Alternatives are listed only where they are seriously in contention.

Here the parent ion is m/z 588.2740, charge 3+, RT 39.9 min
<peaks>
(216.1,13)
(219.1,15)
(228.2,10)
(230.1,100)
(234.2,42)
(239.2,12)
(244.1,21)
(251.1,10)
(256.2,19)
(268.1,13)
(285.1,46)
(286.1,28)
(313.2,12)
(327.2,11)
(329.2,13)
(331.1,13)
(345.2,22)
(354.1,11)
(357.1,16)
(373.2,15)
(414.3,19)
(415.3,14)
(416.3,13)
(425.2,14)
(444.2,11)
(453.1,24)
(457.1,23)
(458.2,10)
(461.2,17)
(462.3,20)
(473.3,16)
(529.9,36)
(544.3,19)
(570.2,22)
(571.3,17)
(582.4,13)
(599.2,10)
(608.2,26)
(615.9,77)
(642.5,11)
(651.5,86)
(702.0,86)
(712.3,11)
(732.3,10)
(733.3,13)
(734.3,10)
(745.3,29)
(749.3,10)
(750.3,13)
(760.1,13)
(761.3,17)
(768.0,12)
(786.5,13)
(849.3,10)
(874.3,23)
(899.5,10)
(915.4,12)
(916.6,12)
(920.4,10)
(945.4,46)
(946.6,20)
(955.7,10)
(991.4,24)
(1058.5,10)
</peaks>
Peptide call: GGDMTAGDIAEHFNISK
Conf.: almost certain, 99%
PTMs: none | Chemical formula: C74H115N21O27S | Theoretical neutral mass: 1761.7992 Da | Precursor error: +0.6 ppm | Explained intensity: 49% | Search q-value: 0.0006 | Protein: Transcriptional repressor SdpR (sdpR, O32242) | Position in protein: 22-38 | Organism: Bacillus subtilis | Neutral mass: 1761.800 Da | Residues whose order the peaks leave open: G1-D3, G7-D8, N14-I15, S16-K17
Assignments:
mz,ion
230.1,b3
234.2,y2
329.2,y3-H2O
373.2,y6++
444.2,y4-NH3 or b5-H2O
461.2,y4
473.3,y8++
529.9,y9++
582.4,precursor-H2O+++
608.2,y5
615.9,y11++
651.5,y12++
702.0,y13++
745.3,y6
874.3,y7
945.4,y8
946.6,y8 iso1
1058.5,y9

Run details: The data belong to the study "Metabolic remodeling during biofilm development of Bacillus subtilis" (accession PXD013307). Species sampled: Bacillus subtilis subsp. subtilis NCIB 3610 = ATCC 6051 = DSM 10. The sample: strain: NCIB 3610; material: pellicle biofilm cells; time: 28 h. The protease here was trypsin. MS2 fragmentation method: HCD. MS2 resolution: low (0.5 m/z tolerance).